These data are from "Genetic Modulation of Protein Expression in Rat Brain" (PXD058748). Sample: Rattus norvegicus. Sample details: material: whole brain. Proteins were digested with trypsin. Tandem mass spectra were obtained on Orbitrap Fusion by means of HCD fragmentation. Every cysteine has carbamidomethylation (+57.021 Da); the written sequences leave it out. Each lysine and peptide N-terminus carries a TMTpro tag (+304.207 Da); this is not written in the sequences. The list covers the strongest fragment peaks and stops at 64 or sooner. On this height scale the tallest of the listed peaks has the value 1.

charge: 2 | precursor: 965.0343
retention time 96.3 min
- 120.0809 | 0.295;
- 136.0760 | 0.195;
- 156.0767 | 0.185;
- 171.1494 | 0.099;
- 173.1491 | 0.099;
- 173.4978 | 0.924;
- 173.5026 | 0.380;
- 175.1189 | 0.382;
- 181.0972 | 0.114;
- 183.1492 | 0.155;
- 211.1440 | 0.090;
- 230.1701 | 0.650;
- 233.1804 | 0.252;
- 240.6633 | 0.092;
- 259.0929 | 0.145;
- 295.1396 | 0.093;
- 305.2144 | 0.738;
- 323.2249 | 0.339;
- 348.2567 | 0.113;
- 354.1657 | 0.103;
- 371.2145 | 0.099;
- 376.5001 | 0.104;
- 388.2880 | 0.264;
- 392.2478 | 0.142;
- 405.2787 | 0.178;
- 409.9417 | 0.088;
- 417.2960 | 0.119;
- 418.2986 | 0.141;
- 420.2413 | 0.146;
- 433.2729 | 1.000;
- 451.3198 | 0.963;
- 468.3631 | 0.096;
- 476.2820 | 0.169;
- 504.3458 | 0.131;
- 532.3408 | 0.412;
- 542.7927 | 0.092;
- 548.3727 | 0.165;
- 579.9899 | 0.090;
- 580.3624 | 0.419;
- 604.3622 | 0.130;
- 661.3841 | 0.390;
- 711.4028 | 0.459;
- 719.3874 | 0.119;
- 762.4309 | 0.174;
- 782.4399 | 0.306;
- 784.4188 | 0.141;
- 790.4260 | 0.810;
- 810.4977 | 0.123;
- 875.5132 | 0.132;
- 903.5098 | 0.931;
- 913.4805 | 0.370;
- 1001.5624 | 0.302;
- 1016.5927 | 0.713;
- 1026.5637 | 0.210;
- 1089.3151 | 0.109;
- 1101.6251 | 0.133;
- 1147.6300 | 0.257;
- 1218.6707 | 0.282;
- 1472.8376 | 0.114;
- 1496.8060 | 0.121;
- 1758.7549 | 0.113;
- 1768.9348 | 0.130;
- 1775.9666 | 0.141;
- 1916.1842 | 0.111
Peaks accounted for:
433.2729  b1
451.3198  y1
903.5098  b5
790.4260  b4
305.2144  intact tag
1016.5927  b6
711.4028  y3
580.3624  y2
532.3408  b2
661.3841  b3
913.4805  y5
782.4399  y4
1218.6707  b8
1147.6300  b7
1026.5637  y6
405.2787  a1
762.4309  a4
259.0929  int(EE)
875.5132  a5
504.3458  a2
1496.8060  y10
Shortlist: {"QVEELLMAMEK": "high"}
Elemental formula: C72[13C]14H147N15[15N]4O25S2 | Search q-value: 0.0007 | Source protein: ELKS/Rab6-interacting/CAST family member 1 (Erc1, Q811U3) | Protein positions: 805-815 | Residues the ladder does not order: none